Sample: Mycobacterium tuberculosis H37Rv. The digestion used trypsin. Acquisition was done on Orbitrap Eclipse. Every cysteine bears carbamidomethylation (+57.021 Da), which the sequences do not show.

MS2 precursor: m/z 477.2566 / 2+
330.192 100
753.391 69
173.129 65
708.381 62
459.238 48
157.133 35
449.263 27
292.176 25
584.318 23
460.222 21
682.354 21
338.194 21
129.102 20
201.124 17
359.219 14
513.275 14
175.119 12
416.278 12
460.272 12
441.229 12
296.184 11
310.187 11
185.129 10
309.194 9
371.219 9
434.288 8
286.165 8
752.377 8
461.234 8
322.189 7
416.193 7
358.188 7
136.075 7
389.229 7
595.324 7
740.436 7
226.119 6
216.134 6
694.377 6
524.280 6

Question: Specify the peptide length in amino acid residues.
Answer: Residues: 9.

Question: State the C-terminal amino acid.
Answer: Arginine (R)

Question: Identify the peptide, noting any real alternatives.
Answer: TVASAYSVR
Est. probability: 99%

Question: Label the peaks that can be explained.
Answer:
mz,ion
136.075,immonium Y
173.129,a2
175.119,y1
201.124,b2
524.280,y4
595.324,y5
682.354,y6
753.391,y7

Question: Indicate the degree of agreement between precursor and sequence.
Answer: The mass error is +0.9 ppm, as the calculated m/z is 477.2562.

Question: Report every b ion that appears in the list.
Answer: b2.